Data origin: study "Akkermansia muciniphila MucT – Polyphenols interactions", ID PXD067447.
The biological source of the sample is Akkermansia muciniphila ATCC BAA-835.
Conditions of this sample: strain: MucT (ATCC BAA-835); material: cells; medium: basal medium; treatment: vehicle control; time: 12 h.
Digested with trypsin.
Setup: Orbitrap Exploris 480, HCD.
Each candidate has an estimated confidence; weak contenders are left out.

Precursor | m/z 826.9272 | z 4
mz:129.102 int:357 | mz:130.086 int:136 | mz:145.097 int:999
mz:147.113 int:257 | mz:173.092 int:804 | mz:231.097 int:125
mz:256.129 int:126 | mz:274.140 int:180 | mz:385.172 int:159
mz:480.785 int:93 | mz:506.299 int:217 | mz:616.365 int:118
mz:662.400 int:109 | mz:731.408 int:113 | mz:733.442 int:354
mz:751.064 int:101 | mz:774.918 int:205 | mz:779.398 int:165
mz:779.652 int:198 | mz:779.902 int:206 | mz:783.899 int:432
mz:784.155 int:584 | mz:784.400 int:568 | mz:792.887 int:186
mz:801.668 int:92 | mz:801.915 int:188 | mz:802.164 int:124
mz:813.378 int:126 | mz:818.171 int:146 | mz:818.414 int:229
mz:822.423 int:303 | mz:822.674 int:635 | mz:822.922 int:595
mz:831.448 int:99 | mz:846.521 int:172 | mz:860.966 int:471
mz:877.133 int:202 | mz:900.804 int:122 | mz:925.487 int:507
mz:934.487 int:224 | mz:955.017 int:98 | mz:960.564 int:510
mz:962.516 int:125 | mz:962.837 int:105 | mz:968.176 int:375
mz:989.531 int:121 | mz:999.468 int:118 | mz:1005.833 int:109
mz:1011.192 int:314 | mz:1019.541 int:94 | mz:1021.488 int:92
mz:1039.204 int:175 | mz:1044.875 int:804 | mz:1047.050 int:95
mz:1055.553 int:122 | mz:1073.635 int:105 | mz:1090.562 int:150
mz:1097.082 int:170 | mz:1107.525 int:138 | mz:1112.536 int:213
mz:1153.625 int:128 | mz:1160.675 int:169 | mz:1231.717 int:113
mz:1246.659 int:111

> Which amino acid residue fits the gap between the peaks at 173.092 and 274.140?
The residue matching the gap of 101.048 is threonine (T), residue mass 101.048.

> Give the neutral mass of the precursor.
3303.680 Da [(m/z − 1.00728) × 4].

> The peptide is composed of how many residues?
A total of 30 residues.

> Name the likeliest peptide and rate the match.
1. TATETTAHWITNKEATSTEASINIARPYVK - 99%

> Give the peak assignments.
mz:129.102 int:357 y1-18 | mz:130.086 int:136 y1-17 | mz:145.097 int:999 a2
mz:147.113 int:257 y1 | mz:173.092 int:804 b2 | mz:231.097 int:125 int TE
mz:256.129 int:126 b3-18 | mz:274.140 int:180 b3 | mz:385.172 int:159 b4-18
mz:480.785 int:93 y8^2+ | mz:506.299 int:217 y4 | mz:616.365 int:118 y11^2+
mz:662.400 int:109 y5 | mz:731.408 int:113 y13^2+ | mz:733.442 int:354 y6
mz:751.064 int:101 ? | mz:774.918 int:205 y14^2+ | mz:779.398 int:165 ?
mz:779.652 int:198 ? | mz:779.902 int:206 ? | mz:783.899 int:432 ?
mz:784.155 int:584 ? | mz:784.400 int:568 ? | mz:792.887 int:186 b14^2+
mz:801.668 int:92 y29^4+ | mz:801.915 int:188 y29^4+ isotope | mz:802.164 int:124 y29^4+ 2nd isotope
mz:813.378 int:126 b8 | mz:818.171 int:146 ? | mz:818.414 int:229 ?
mz:822.423 int:303 prec-18^4+ | mz:822.674 int:635 prec-17^4+ | mz:822.922 int:595 prec-17^4+ isotope
mz:831.448 int:99 y22^3+ | mz:846.521 int:172 y7 | mz:860.966 int:471 y16^2+
mz:877.133 int:202 y23^3+ | mz:900.804 int:122 y24^3+ | mz:925.487 int:507 y17^2+
mz:934.487 int:224 y25^3+ | mz:955.017 int:98 ? | mz:960.564 int:510 y8
mz:962.516 int:125 ? | mz:962.837 int:105 ? | mz:968.176 int:375 y26^3+
mz:989.531 int:121 y18^2+ | mz:999.468 int:118 ? | mz:1005.833 int:109 ?
mz:1011.192 int:314 y27^3+ | mz:1019.541 int:94 ? | mz:1021.488 int:92 ?
mz:1039.204 int:175 ? | mz:1044.875 int:804 y28^3+ | mz:1047.050 int:95 ?
mz:1055.553 int:122 ? | mz:1073.635 int:105 y9 | mz:1090.562 int:150 ?
mz:1097.082 int:170 y20^2+ | mz:1107.525 int:138 b21-18^2+ | mz:1112.536 int:213 b10
mz:1153.625 int:128 y21^2+ | mz:1160.675 int:169 y10 | mz:1231.717 int:113 y11
mz:1246.659 int:111 y22^2+